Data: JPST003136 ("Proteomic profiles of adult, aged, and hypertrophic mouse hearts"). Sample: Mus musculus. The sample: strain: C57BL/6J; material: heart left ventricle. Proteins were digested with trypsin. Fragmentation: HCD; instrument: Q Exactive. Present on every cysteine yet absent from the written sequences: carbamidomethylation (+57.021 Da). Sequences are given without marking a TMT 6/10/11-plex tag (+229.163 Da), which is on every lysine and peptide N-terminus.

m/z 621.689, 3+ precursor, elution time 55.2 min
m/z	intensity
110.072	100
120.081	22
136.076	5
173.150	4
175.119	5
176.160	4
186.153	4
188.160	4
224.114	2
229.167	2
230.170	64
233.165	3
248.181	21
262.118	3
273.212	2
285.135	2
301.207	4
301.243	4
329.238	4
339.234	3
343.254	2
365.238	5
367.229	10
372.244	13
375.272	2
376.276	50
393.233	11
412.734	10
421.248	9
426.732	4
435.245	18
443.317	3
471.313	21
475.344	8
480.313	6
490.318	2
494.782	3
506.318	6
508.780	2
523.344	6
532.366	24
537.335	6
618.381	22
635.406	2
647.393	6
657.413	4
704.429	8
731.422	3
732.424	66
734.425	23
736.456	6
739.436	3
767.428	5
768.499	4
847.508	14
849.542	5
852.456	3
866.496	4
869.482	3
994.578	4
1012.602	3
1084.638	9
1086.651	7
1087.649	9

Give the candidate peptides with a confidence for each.
AAVFNHFISDGVK
Certainty: near certain, 99%

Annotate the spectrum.
H immonium = 110.072 | b5 = 732.424 | intact tag = 230.170 | y1 = 376.276 | y3 = 532.366 | y5 = 734.425 | b4 = 618.381 | F immonium = 120.081 | b3 = 471.313 | b6++ = 435.245 | y6 = 847.508 | b2 = 372.244 | y2 = 475.344 | a5 = 704.429 | y4 = 647.393 | b6-NH3++ = 426.732 | b1 = 301.207 | y7 = 994.578 | b6-NH3 = 852.456 | a3 = 443.317 | internal FN = 262.118 | b6 = 869.482 | b7++ = 508.780 | a1 = 273.212 | internal HF = 285.135

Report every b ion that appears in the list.
b1, b2, b3, b4, b5, b6 and b7.